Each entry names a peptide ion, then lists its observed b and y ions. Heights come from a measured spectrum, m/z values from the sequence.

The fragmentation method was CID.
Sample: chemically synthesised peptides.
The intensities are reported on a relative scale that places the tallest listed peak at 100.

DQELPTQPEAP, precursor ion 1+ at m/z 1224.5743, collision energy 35
373.135=1 [b3]
413.203=3 [y4]
486.219=4 [b4]
541.262=2 [y5]
583.272=1 [b5]
642.309=1 [y6]
684.320=1 [b6]
739.362=29 [y7]
812.378=46 [b7]
852.446=8 [y8]
909.431=1 [b8]
981.489=2 [y9]
1038.474=7 [b9]
1109.511=100 [b10]
1109.547=100 [y10]

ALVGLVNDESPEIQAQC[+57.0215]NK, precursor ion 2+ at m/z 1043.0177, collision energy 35
341.218=2 [b4]
421.186=12 [y3]
454.302=10 [b5]
544.264=1 [y9^2+]
549.245=10 [y4]
553.371=12 [b6]
587.780=1 [y10^2+]
620.282=32 [y5]
652.301=1 [y11^2+]
667.414=5 [b7]
709.814=1 [y12^2+]
748.341=47 [y6]
766.836=2 [y13^2+]
782.441=9 [b8]
816.370=3 [y14^2+]
861.425=20 [y7]
872.912=1 [y15^2+]
911.483=13 [b9]
990.467=3 [y8]
998.515=30 [b10]
1007.499=2 [y18^2+]
1087.520=100 [y9]
1095.568=1 [b11]
1174.552=55 [y10]
1224.611=9 [b12]
1303.595=20 [y11]
1337.695=24 [b13]
1418.622=17 [y12]
1465.753=15 [b14]
1532.665=41 [y13]
1536.790=8 [b15]
1631.733=14 [y14]
1664.849=8 [b16]
1744.817=1 [y15]
1801.839=2 [y16]
1824.880=2 [b17]
1900.907=1 [y17]
1938.923=1 [b18]

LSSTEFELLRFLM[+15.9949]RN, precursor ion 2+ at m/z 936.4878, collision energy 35
288.155=1 [b3]
289.162=1 [y2]
389.203=1 [b4]
436.197=1 [y3]
483.271=1 [y7^2+]
518.246=2 [b5]
539.813=7 [y8^2+]
549.281=1 [y4]
588.817=2 [b10^2+]
604.334=1 [y9^2+]
662.351=1 [b11^2+]
665.314=1 [b6]
677.869=22 [y10^2+]
696.350=6 [y5]
718.893=1 [b12^2+]
742.390=1 [y11^2+]
792.914=4 [y12^2+]
794.357=2 [b7]
836.430=10 [y13^2+]
852.451=3 [y6]
870.461=21 [b14^2+]
879.946=100 [y14^2+]
907.441=9 [b8]
965.535=1 [y7]
1020.525=2 [b9]
1078.619=2 [y8]
1176.626=11 [b10]
1207.662=1 [y9]
1323.694=3 [b11]
1354.730=1 [y10]
1436.778=7 [b12]
1483.773=1 [y11]
1583.814=1 [b13]
1584.820=2 [y12]
1671.852=1 [y13]

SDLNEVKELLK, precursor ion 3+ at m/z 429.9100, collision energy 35
147.113=1 [y1]
203.066=9 [b2]
260.197=1 [y2]
315.713=4 [y5^2+]
316.150=4 [b3]
365.247=6 [y6^2+]
373.281=1 [y3]
393.703=1 [b7^2+]
430.193=1 [b4]
458.225=1 [b8^2+]
486.790=14 [y8^2+]
502.324=2 [y4]
543.332=100 [y9^2+]
559.236=1 [b5]
600.845=18 [y10^2+]
630.419=1 [y5]
658.304=1 [b6]
729.487=1 [y6]
786.399=1 [b7]
858.529=1 [y7]
915.442=1 [b8]
972.572=1 [y8]
1028.526=1 [b9]

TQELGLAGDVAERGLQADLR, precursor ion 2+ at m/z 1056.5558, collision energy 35
359.156=1 [b3]
403.230=1 [y3]
472.240=1 [b4]
474.267=2 [y4]
529.262=2 [b5]
602.326=2 [y5]
614.344=27 [y11^2+]
642.346=3 [b6]
670.844=1 [b13^2+]
671.857=2 [y12^2+]
699.355=1 [b14^2+]
700.368=2 [y13^2+]
713.383=3 [b7]
715.410=2 [y6]
735.887=2 [y14^2+]
770.404=2 [b8]
772.431=12 [y7]
792.429=3 [y15^2+]
820.939=7 [y16^2+]
855.444=1 [b17^2+]
877.481=12 [y17^2+]
885.431=9 [b9]
912.958=2 [b18^2+]
928.532=12 [y8]
969.500=3 [b19^2+]
984.500=3 [b10]
1006.032=2 [y19^2+]
1128.612=2 [y10]
1184.579=2 [b12]
1227.680=30 [y11]
1340.680=11 [b13]
1342.707=1 [y12]
1397.702=2 [b14]
1470.766=1 [y14]
1510.786=3 [b15]
1583.850=1 [y15]
1638.845=2 [b16]
1640.871=1 [y16]
1709.882=2 [b17]
1753.956=1 [y17]
1824.909=100 [b18]
1937.993=5 [b19]

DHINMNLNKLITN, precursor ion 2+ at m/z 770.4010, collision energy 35
234.108=13 [y2]
253.093=16 [b2]
347.193=5 [y3]
363.155=1 [b6^2+]
366.177=20 [b3]
408.253=1 [y7^2+]
460.277=4 [y4]
465.274=1 [y8^2+]
480.220=9 [b4]
540.766=9 [b9^2+]
587.816=2 [y10^2+]
588.372=37 [y5]
597.308=38 [b10^2+]
611.261=17 [b5]
653.850=100 [b11^2+]
702.414=12 [y6]
704.374=90 [b12^2+]
712.888=46 [y12^2+]
725.304=15 [b6]
815.499=7 [y7]
838.388=26 [b7]
929.541=15 [y8]
952.431=22 [b8]
1060.582=9 [y9]
1080.526=15 [b9]
1174.625=28 [y10]
1193.609=16 [b10]
1287.709=11 [y11]
1306.694=49 [b11]
1407.741=1 [b12]
1424.768=1 [y12]

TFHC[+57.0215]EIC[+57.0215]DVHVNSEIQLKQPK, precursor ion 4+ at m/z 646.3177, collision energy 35
205.139=1 [y5^3+]
244.166=6 [y2]
247.825=1 [y6^3+]
249.123=4 [b2]
273.610=1 [b4^2+]
285.520=3 [y7^3+]
328.534=4 [y8^3+]
338.131=5 [b5^2+]
357.545=7 [y9^3+]
371.235=5 [y6^2+]
372.224=7 [y3]
386.182=10 [b3]
394.673=1 [b6^2+]
395.559=15 [y10^3+]
427.777=40 [y7^2+]
428.582=3 [y11^3+]
466.869=1 [b11^3+]
474.268=37 [y12^3+]
474.689=37 [b7^2+]
492.298=5 [y8^2+]
500.319=18 [y4]
507.291=100 [y13^3+]
532.202=11 [b8^2+]
535.814=7 [y9^2+]
545.634=7 [y14^3+]
546.213=9 [b4]
576.908=11 [b14^3+]
592.835=31 [y10^2+]
598.977=15 [y15^3+]
613.403=36 [y5]
614.603=24 [b15^3+]
642.370=1 [y11^2+]
650.266=1 [b10^2+]
657.289=4 [b16^3+]
675.255=9 [b5]
679.686=2 [y17^3+]
699.800=5 [b11^2+]
710.899=26 [y12^2+]
741.462=27 [y6]
760.433=7 [y13^2+]
780.368=51 [b19^3+]
788.340=12 [b6]
800.338=8 [b13^2+]
812.719=11 [b20^3+]
817.947=10 [y14^2+]
854.546=23 [y7]
864.859=21 [b14^2+]
897.962=7 [y15^2+]
921.401=14 [b15^2+]
954.504=7 [y16^2+]
983.588=2 [y8]
985.430=9 [b16^2+]
1019.025=2 [y17^2+]
1041.972=3 [b17^2+]
1063.397=24 [b8]
1070.620=4 [y9]
1099.041=1 [y18^2+]
1106.020=1 [b18^2+]
1162.466=9 [b9]
1167.570=1 [y19^2+]
1184.663=2 [y10]
1218.575=1 [b20^2+]
1283.732=1 [y11]
1299.525=1 [b10]

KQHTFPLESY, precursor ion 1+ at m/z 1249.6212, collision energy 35
394.220=3 [b3]
398.156=1 [y3]
495.267=5 [b4]
511.240=1 [y4]
608.293=32 [y5]
642.336=69 [b5]
739.389=2 [b6]
755.361=32 [y6]
852.473=21 [b7]
856.409=5 [y7]
981.515=92 [b8]
993.468=100 [y8]
1068.547=65 [b9]
1121.526=13 [y9]

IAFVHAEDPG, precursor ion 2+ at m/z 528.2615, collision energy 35
173.092=28 [y2]
185.128=9 [b2]
288.119=17 [y3]
313.132=1 [y6^2+]
320.184=1 [b6^2+]
332.197=3 [b3]
384.706=1 [b7^2+]
417.162=1 [y4]
431.265=2 [b4]
436.201=9 [y8^2+]
442.219=4 [b8^2+]
471.719=2 [y9^2+]
488.199=3 [y5]
490.745=21 [b9^2+]
568.324=5 [b5]
625.258=7 [y6]
639.361=3 [b6]
724.326=8 [y7]
768.404=28 [b7]
871.394=41 [y8]
883.431=100 [b8]
942.432=6 [y9]
980.484=1 [b9]